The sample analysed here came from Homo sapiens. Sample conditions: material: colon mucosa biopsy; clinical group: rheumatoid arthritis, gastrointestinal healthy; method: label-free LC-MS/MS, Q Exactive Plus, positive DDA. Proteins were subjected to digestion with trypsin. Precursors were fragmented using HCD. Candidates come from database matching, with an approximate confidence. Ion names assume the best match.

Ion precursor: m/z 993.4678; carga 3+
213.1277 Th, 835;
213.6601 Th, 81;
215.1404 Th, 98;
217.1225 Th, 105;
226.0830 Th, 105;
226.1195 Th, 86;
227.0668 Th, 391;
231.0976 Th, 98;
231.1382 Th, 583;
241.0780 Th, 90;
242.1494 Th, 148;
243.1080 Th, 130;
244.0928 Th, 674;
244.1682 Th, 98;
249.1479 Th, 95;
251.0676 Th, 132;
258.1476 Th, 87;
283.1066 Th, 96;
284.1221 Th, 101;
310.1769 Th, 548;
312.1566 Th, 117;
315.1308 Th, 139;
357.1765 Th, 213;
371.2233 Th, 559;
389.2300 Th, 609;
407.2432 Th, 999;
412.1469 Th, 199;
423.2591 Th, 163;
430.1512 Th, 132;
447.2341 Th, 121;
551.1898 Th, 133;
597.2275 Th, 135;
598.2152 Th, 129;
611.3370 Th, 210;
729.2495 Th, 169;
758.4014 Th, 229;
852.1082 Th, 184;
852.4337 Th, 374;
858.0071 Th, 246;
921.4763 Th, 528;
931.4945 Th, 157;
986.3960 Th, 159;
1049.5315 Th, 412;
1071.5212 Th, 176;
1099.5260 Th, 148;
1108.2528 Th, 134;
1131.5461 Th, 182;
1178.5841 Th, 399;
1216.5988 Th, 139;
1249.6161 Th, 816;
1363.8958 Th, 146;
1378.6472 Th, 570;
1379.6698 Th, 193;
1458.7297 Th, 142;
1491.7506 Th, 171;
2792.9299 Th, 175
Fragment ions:
| m/z | ion |
|---|---|
| 310.1769 | y2 |
| 423.2591 | y3 |
| 611.3370 | y5 |
| 758.4014 | y6 |
| 921.4763 | y7 |
| 1049.5315 | y8 |
| 1178.5841 | y9 |
| 1249.6161 | y10 |
| 1378.6472 | y11 |
| 1491.7506 | y12 |
| 244.0928 | b2 |
| 315.1308 | b3 |
| 430.1512 | b4 |
| 226.0830 | b2-H2O |
| 227.0668 | b2-NH3 |
| 412.1469 | b4-H2O |
| 597.2275 | b6-H2O |
| 598.2152 | b6-NH3 |
| 729.2495 | b7-NH3 |
| 986.3960 | b9-NH3 |
| 215.1404 | int TL |
| 242.1494 | int LQ |
| 258.1476 | int KE |
| 357.1765 | int LQD |
Match: QDADGQMKELQDQLEAEQYFSTLYK
Assignment confidence: 99%
Runners-up: n/a
Mods: none | Theoretical neutral mass: 2977.3651 Da | Cleavages seen: 13 of 24 | Protein: Rho-associated protein kinase 2 (ROCK2, O75116) | Protein's organism: Homo sapiens | Measured neutral mass: 2977.382 Da | Residues the ladder does not order: Q1-D2, G5-Q13, S21-T22, Y24-K25